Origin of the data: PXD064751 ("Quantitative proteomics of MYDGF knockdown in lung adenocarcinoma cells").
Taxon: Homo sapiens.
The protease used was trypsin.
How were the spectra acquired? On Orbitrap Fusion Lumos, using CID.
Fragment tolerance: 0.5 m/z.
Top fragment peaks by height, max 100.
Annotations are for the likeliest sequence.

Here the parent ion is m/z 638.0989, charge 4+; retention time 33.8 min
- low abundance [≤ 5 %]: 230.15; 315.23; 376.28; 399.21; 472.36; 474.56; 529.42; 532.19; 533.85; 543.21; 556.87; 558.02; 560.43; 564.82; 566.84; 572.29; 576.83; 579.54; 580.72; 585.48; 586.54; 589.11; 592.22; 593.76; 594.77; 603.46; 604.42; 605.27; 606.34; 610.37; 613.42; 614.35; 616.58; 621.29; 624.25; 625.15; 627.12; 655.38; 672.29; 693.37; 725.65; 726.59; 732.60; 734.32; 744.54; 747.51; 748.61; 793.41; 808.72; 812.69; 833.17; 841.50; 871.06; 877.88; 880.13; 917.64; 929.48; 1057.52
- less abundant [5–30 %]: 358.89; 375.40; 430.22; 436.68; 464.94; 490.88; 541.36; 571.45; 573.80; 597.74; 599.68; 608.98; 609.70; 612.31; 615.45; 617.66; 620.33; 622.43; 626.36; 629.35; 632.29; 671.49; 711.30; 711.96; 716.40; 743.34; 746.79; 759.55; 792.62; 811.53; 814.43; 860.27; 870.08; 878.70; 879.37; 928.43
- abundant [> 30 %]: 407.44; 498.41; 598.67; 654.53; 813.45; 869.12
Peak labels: 407.44 y7++, 464.94 y8++, 472.36 y4+, 541.36 b5++, 597.74 b6++, 654.53 b7++, 711.30 b8++, 716.40 y6+, 746.79 b9++, 811.53 b10++, 813.45 y7+, 814.43 y7+ 13C, 869.12 b11++, 928.43 y8+, 929.48 y8+ 13C, 1057.52 y9+
Best hit: [+229.1629]-DDYK[+229.1629]TLINAEDPPM[+15.9949]VVVR
Est. probability: 99%
Modified residues: a TMT 6/10/11-plex tag on the N-terminus, a TMT 6/10/11-plex tag on K4 and oxidation on M14
Precursor error: +2.0 ppm
Intensity explained: 44%
Bond coverage: 9 of 17
Protein: Ras GTPase-activating-like protein IQGAP1 (IQGAP1, P46940)
Protein's organism: Homo sapiens